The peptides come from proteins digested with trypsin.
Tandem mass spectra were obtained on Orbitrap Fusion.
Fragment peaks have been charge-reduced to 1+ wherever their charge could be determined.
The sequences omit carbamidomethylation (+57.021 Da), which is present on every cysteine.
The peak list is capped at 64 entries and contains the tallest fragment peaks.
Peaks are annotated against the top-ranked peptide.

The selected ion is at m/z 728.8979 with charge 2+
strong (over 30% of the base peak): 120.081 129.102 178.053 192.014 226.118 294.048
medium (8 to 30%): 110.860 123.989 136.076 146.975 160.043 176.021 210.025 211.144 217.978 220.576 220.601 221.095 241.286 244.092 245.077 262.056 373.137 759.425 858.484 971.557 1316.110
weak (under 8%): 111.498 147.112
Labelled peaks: y1-H2O = 129.102, y1 = 147.112, b3 = 244.092, b4 = 373.137, y7 = 759.425, y8 = 858.484
First choice: GADEILVEAELVAK
ID confidence: fairly high
PTMs: none | Backbone bonds with an ion: 5 of 13 | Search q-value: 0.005 | Order not shown by the fragments: G1-D3, E8-A13